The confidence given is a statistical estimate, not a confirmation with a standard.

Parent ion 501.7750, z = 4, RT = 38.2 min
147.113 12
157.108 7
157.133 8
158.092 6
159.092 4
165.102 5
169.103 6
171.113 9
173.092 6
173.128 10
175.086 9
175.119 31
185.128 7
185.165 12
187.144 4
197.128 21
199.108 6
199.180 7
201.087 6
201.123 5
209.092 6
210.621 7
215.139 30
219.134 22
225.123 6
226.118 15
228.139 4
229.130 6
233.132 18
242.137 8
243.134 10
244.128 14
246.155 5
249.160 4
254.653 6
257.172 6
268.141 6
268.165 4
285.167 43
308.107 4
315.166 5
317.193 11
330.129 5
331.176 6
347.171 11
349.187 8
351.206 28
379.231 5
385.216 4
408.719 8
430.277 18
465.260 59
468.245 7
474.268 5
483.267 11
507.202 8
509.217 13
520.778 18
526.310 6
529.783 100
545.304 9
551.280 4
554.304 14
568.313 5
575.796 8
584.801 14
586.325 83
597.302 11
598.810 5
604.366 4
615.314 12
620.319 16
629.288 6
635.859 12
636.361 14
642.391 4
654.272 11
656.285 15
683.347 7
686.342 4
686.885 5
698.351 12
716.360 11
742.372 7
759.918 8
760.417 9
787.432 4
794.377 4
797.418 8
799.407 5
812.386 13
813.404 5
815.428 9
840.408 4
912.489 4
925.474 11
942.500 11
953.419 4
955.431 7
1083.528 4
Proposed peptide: EIDKFTVIELDRDLAAR 99%
Mods: none | Monoisotopic mass: 2003.0688 Da | Precursor error: +1.1 ppm | Bonds covered: 13 of 16 | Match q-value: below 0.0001 | Organism: Aliivibrio salmonicida | Neutral mass: 2003.071 Da
Fragment annotation: y9++ (529.783); y10++ (586.325); y8++ (465.260); y1 (175.119); a2 (215.139); y6++ (351.206); y9-H2O++ (520.778); y4 (430.277); int. DK (244.128); y11++ 13C (636.361); b5-H2O (615.314); y11++ (635.859); y3 (317.193); b6-H2O (716.360); b2 (243.134); int. TV-CO (173.128); y5 (545.304); b7-H2O (815.428); y13++ 13C (760.417); y13++ (759.918); int. LA-CO (157.133); y7++ (408.719); y1-H2O (157.108); int. LA (185.128); b4-H2O (468.245); y2-NH3 (229.130); y1-NH3 (158.092); b2-H2O (225.123); int. TV (201.123); y7-NH3 (799.407); y2 (246.155); int. LDR (385.216); y8-NH3 (912.489)

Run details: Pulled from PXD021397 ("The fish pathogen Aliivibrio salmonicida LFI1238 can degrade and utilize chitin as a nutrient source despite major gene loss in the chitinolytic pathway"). The sample comes from Aliivibrio salmonicida LFI1238. Digested with trypsin. For these measurements the instrument was Q Exactive and fragmentation was done by HCD.